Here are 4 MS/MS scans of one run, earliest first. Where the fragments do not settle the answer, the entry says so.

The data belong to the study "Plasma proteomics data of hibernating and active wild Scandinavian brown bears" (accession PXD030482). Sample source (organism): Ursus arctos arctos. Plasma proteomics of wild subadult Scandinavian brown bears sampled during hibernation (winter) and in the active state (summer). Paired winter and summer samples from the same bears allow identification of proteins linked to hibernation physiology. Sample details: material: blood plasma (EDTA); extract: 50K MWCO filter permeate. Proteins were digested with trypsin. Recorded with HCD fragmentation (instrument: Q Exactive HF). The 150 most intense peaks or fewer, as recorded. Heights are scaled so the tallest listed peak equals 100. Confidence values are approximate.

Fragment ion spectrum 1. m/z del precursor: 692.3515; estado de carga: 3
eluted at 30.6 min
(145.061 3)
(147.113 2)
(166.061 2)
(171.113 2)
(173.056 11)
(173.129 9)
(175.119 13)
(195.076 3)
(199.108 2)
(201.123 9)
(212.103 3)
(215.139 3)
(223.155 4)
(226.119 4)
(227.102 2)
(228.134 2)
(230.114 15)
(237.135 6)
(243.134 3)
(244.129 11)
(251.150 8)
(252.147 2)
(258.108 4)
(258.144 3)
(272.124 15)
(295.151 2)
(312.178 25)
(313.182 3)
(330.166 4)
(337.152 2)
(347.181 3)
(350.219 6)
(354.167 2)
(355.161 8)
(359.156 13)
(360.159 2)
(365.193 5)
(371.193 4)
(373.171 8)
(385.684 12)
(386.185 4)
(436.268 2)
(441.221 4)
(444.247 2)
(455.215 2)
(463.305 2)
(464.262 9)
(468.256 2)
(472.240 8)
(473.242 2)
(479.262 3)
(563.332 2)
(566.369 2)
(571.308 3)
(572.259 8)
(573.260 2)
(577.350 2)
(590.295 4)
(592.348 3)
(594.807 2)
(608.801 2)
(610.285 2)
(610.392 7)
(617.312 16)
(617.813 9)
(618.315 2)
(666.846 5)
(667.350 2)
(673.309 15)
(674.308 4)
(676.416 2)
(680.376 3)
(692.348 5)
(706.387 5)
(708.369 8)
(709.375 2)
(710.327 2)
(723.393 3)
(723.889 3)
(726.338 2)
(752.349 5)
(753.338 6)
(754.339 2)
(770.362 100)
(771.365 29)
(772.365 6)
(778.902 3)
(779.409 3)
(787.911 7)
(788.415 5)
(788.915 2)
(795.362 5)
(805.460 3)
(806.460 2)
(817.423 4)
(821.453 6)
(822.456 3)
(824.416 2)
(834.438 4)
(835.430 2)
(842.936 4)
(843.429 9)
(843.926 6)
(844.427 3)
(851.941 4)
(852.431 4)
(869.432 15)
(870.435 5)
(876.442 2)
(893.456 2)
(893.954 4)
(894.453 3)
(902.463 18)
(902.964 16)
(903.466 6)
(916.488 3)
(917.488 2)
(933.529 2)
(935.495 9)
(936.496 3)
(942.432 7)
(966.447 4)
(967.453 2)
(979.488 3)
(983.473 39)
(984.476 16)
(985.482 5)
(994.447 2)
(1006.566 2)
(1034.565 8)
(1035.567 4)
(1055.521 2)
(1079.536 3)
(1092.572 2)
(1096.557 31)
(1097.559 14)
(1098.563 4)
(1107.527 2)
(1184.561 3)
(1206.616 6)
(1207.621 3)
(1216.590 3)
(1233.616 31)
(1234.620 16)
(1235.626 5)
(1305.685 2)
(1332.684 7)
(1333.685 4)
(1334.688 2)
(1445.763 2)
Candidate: DGVTQELVHLNVPTMEHR
Confidence: 75%
Also possible: other (confidence 25%)
Observed mass: 2074.033 Da
Annotation: 145.061 = a2, 171.113 = int. PT-CO, 173.056 = b2, 173.129 = int. VT-CO, 175.119 = y1, 199.108 = int. PT, 201.123 = int. VT, 212.103 = int. TQ-H2O, 215.139 = int. EL-CO, 223.155 = int. HL-CO, 228.134 = int. LN, 230.114 = int. TQ, 237.135 = int. VH, 243.134 = int. EL, 244.129 = a3, 251.150 = int. HL, 258.108 = int. QE, 258.144 = int. GVT, 272.124 = b3, 295.151 = y2-NH3, 312.178 = y2, 313.182 = y2 iso1, 350.219 = int. LVH, 355.161 = b4-H2O, 359.156 = int. TQE, 360.159 = int. TQE iso1, 365.193 = int. HLN, 371.193 = int. QEL, 373.171 = b4, 385.684 = y6²⁺, 386.185 = y6²⁺ iso1, 441.221 = y3, 463.305 = int. LVHL, 464.262 = int. VHLN, 472.240 = int. TQEL, 473.242 = int. TQEL iso1, 479.262 = int. ELVH, 572.259 = y4, 573.260 = y4 iso1, 594.807 = b11-H2O²⁺, 608.801 = y10-NH3²⁺, 617.312 = y10²⁺, 617.813 = y10²⁺ iso1, 618.315 = y10²⁺ iso2, 666.846 = y11²⁺, 667.350 = y11²⁺ iso1, 673.309 = y5, 674.308 = y5 iso1, 692.348 = parent³⁺, 723.393 = y12²⁺, 723.889 = y12²⁺ iso1, 726.338 = b7-NH3, 752.349 = y6-H2O, 753.338 = y6-NH3, 754.339 = y6-NH3 iso1, 770.362 = y6, 771.365 = y6 iso1, 772.365 = y6 iso2, 778.902 = y13-H2O²⁺, 779.409 = y13-H2O²⁺ iso1, 787.911 = y13²⁺, 788.415 = y13²⁺ iso1, 788.915 = y13²⁺ iso2, 824.416 = b8-H2O, 842.936 = y14-H2O²⁺, 843.429 = y14-NH3²⁺, 843.926 = y14-NH3²⁺ iso1, 844.427 = y14-NH3²⁺ iso2, 851.941 = y14²⁺, 869.432 = y7, 870.435 = y7 iso1, 893.456 = y15-H2O²⁺, 893.954 = y15-NH3²⁺, 894.453 = y15-NH3²⁺ iso1, 902.463 = y15²⁺, 902.964 = y15²⁺ iso1, 903.466 = y15²⁺ iso2, 966.447 = y8-NH3, 967.453 = y8-NH3 iso1, 979.488 = b9, 983.473 = y8, 984.476 = y8 iso1, 985.482 = y8 iso2, 1079.536 = y9-NH3, 1092.572 = b10, 1096.557 = y9, 1097.559 = y9 iso1, 1098.563 = y9 iso2, 1206.616 = b11, 1207.621 = b11 iso1, 1216.590 = y10-NH3, 1233.616 = y10, 1234.620 = y10 iso1, 1235.626 = y10 iso2, 1305.685 = b12, 1332.684 = y11, 1333.685 = y11 iso1, 1334.688 = y11 iso2, 1445.763 = y12

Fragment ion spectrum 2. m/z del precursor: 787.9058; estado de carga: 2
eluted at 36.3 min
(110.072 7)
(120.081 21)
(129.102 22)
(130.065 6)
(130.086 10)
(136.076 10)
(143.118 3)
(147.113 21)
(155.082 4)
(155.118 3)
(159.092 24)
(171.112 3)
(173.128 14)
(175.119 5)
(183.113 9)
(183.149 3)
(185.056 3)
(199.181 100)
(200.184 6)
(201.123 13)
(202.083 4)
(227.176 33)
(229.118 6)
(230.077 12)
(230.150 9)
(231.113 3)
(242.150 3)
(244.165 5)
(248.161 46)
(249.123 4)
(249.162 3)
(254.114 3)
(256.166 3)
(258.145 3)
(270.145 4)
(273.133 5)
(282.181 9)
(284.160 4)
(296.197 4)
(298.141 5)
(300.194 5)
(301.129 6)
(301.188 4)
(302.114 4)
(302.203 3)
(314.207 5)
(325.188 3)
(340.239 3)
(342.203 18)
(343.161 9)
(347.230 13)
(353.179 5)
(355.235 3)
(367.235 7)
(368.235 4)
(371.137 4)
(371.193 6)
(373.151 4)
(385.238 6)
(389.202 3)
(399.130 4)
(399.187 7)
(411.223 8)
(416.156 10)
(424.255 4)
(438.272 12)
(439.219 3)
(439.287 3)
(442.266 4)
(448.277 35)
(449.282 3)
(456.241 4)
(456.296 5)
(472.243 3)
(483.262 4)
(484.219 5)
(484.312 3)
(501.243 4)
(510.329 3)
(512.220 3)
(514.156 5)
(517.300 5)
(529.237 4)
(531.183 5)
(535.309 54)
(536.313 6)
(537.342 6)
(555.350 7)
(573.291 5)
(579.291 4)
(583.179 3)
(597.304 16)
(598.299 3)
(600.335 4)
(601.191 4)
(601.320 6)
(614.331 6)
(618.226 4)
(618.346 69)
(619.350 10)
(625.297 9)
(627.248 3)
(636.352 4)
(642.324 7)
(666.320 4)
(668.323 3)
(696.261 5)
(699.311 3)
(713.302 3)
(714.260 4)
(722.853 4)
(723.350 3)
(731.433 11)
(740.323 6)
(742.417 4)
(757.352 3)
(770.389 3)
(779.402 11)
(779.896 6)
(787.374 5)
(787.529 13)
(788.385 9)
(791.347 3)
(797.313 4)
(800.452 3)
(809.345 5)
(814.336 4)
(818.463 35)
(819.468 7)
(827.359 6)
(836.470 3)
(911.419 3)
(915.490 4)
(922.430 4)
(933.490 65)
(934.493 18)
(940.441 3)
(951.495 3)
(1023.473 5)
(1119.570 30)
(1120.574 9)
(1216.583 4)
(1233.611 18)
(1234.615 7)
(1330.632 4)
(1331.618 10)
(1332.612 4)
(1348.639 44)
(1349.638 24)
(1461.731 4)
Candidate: LLDNWDSLT(-18.01)STVTK
Confidence: 85%
Also possible: other (confidence 15%)
PTMs: dehydration on T9
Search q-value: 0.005
Observed mass: 1573.797 Da
Order taken from the database: none
Annotation: 129.102 = y1-H2O, 130.086 = y1-NH3, 147.113 = y1, 159.092 = immonium W, 173.128 = int. SL-CO, 183.113 = int. SL-H2O, 199.181 = a2, 200.184 = a2 iso1, 201.123 = int. SL, 202.083 = int. DN-CO, 227.176 = b2, 229.118 = int. LD, 230.077 = int. DN, 230.150 = y2-H2O, 248.161 = y2, 249.162 = y2 iso1, 273.133 = int. NW-CO, 284.160 = int. SLT(-18.01), 301.129 = int. NW, 302.114 = int. WD, 314.207 = a3, 342.203 = b3, 343.161 = int. LDN, 347.230 = y3, 371.193 = int. SLT(-18.01)S, 389.202 = int. STVT, 399.187 = int. DSLT(-18.01), 416.156 = int. DNW, 439.219 = b4-NH3, 448.277 = y4, 449.282 = y4 iso1, 456.241 = b4, 517.300 = y5-H2O, 529.237 = int. LDNW, 531.183 = int. DNWD, 535.309 = y5, 536.313 = y5 iso1, 600.335 = y6-H2O, 601.320 = y6-NH3, 614.331 = a5, 618.346 = y6, 619.350 = y6 iso1, 625.297 = b5-NH3, 642.324 = b5, 722.853 = y13-NH3²⁺, 723.350 = y13-NH3²⁺ iso1, 731.433 = y7, 740.323 = b6-NH3, 757.352 = b6, 800.452 = y8-H2O, 818.463 = y8, 819.468 = y8 iso1, 827.359 = b7-NH3, 933.490 = y9, 934.493 = y9 iso1, 940.441 = b8-NH3, 1023.473 = b9-NH3, 1119.570 = y10, 1120.574 = y10 iso1, 1216.583 = y11-NH3, 1233.611 = y11, 1234.615 = y11 iso1, 1330.632 = y12-H2O, 1331.618 = y12-NH3, 1332.612 = y12-NH3 iso1, 1348.639 = y12, 1349.638 = y12 iso1, 1461.731 = y13

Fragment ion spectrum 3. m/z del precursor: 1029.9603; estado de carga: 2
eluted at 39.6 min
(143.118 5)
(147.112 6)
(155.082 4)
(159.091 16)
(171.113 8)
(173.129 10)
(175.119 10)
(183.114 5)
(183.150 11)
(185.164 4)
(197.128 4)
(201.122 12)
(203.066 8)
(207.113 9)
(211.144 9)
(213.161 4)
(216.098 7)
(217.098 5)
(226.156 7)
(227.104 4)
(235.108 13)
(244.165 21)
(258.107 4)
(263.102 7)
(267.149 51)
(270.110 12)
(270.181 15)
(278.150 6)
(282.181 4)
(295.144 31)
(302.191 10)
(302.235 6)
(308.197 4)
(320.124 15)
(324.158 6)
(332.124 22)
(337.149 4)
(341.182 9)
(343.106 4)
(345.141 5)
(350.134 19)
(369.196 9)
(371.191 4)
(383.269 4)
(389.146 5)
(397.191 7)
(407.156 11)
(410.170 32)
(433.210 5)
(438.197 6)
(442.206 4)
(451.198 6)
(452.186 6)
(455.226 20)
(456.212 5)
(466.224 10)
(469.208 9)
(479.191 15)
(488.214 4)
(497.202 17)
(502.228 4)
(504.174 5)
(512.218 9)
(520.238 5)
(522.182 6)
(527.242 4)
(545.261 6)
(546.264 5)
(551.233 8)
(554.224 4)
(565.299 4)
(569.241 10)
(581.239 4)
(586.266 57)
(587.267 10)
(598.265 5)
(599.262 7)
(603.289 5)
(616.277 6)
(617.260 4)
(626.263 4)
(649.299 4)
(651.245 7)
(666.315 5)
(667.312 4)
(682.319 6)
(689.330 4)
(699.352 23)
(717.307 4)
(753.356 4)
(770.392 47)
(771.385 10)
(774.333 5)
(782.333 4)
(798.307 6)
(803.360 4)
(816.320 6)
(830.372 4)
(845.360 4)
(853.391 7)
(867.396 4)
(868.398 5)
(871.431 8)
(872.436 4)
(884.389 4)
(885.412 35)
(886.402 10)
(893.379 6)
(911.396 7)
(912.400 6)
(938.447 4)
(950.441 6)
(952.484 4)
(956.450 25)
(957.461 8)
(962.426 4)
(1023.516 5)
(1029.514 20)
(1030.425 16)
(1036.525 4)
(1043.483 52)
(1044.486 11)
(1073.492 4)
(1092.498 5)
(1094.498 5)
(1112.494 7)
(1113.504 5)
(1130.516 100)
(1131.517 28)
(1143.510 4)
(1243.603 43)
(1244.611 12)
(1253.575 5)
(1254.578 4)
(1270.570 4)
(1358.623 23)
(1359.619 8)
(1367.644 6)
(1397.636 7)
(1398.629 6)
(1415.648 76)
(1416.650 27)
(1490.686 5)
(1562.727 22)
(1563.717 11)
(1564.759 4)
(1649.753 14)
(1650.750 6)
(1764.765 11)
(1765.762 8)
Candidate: FFDSFGDLSSADAIMNN(-17.03)PK
Confidence: 65%
Also possible: FFDSFGDLSSADAIMN(-17.03)NPK (confidence 5%); other (confidence 30%)
The site of the modification is ambiguous.
Observed mass: 2057.906 Da
Annotation for the first candidate: 147.112 = y1, 173.129 = int. LS-CO, 183.114 = int. LS-H2O, 201.122 = int. LS, 203.066 = int. DS, 207.113 = int. SF-CO, 217.098 = int. SF-H2O, 226.156 = y2-H2O, 235.108 = int. SF, 244.165 = y2, 258.107 = int. ADA, 263.102 = int. FD, 267.149 = a2, 295.144 = b2, 320.124 = int. FGD, 324.158 = y3-NH3, 332.124 = int. FDS-H2O, 341.182 = y3, 343.106 = int. MNN(-17.03), 345.141 = int. SADA, 350.134 = int. FDS, 371.191 = int. ADAI, 407.156 = int. DSFG, 410.170 = b3, 433.210 = int. FGDL, 438.197 = y4-NH3, 455.226 = y4, 469.208 = a4, 479.191 = b4-H2O, 497.202 = b4, 569.241 = y5-NH3, 586.266 = y5, 587.267 = y5 iso1, 626.263 = b5-H2O, 682.319 = y6-NH3, 699.352 = y6, 753.356 = y7-NH3, 770.392 = y7, 798.307 = b7-H2O, 816.320 = b7, 867.396 = y8-H2O, 885.412 = y8, 911.396 = b8-H2O, 912.400 = b8-H2O iso1, 938.447 = y9-H2O, 956.450 = y9, 957.461 = y9 iso1, 1043.483 = y10, 1044.486 = y10 iso1, 1112.494 = y11-H2O, 1113.504 = y11-H2O iso1, 1130.516 = y11, 1131.517 = y11 iso1, 1243.603 = y12, 1244.611 = y12 iso1, 1358.623 = y13, 1359.619 = y13 iso1, 1397.636 = y14-H2O, 1398.629 = y14-H2O iso1, 1415.648 = y14, 1416.650 = y14 iso1, 1562.727 = y15, 1563.717 = y15 iso1, 1649.753 = y16, 1650.750 = y16 iso1, 1764.765 = y17, 1765.762 = y17 iso1

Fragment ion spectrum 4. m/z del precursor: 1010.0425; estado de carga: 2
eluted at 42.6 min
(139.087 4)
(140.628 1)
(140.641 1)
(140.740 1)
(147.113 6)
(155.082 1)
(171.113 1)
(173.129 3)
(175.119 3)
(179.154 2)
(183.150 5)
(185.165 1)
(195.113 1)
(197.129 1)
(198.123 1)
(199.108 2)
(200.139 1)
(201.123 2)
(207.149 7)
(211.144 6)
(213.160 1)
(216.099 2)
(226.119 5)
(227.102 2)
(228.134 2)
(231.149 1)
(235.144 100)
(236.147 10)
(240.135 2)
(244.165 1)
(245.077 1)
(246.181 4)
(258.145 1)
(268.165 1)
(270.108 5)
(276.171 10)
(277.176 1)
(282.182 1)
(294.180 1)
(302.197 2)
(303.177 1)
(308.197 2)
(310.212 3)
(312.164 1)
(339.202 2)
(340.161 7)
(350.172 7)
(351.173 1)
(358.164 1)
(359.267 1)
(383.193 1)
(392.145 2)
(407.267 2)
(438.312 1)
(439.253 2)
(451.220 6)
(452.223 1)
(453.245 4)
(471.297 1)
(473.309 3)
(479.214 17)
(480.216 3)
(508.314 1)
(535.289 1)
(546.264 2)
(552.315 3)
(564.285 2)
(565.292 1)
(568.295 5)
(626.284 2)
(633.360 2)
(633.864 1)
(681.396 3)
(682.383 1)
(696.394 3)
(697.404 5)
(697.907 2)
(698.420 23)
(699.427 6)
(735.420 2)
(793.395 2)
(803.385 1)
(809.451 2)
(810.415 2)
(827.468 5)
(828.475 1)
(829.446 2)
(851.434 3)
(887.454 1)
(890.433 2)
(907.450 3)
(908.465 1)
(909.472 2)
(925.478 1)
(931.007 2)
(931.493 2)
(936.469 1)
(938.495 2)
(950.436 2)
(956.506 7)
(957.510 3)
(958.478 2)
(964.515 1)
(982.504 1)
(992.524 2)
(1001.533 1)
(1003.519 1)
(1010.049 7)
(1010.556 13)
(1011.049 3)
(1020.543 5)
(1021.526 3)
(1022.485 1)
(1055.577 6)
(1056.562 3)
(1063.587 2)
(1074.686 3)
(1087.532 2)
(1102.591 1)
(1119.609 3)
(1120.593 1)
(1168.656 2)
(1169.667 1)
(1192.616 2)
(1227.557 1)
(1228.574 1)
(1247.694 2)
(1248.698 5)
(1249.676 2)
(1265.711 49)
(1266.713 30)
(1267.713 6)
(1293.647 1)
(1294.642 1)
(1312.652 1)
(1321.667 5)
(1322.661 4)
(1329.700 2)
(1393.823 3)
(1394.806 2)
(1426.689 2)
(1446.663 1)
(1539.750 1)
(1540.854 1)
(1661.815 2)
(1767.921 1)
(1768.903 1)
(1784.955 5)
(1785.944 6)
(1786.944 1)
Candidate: no confident match
Observed mass: 2018.070 Da